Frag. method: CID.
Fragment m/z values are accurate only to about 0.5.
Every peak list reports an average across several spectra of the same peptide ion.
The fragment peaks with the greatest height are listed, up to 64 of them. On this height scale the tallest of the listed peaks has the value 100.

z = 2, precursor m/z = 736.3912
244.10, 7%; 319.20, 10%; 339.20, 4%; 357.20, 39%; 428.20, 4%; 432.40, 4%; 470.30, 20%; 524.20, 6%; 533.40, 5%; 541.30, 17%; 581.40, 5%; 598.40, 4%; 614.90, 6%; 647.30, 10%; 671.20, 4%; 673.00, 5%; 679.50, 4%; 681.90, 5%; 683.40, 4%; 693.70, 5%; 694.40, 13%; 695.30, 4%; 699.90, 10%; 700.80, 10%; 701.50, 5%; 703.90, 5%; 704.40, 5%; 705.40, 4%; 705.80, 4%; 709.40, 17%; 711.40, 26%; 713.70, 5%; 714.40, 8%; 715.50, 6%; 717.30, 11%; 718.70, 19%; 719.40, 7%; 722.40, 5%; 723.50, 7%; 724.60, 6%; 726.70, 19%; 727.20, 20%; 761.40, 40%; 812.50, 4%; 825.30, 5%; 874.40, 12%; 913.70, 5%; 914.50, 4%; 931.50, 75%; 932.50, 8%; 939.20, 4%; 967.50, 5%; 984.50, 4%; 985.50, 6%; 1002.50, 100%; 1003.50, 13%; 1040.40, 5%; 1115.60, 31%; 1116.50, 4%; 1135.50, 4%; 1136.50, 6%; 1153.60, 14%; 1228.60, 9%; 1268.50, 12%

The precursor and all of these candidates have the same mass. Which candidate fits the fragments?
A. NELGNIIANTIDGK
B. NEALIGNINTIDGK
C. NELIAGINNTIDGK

NELIAGINNTIDGK, option C. Matches among the b and y ions: 16 for A, 18 for B and 23 for C.

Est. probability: 99%
Explained peaks: b2 at 244.10 | y3 at 319.20 | b3-H2O at 339.20 | b3 at 357.20 | b4 at 470.30 | b5-NH3 at 524.20 | y5 at 533.40 | b5 at 541.30 | b6-NH3 at 581.40 | b6 at 598.40 | y12(2+) at 614.90 | y6 at 647.30 | y13(2+) at 679.50 | a7 at 683.40 | b7-NH3 at 694.40 | b7-NH3 M+1 at 695.30 | b7 at 711.40 | precursor-H2O(2+) at 727.20 | y7 at 761.40 | b8 at 825.30 | y8 at 874.40 | y9 at 931.50 | y9 M+1 at 932.50 | y10-H2O at 984.50 | y10-NH3 at 985.50 | y10 at 1002.50 | y10 M+1 at 1003.50 | b10 at 1040.40 | y11 at 1115.60 | y11 M+1 at 1116.50 | b11-NH3 at 1136.50 | b11 at 1153.60 | y12 at 1228.60 | b12 at 1268.50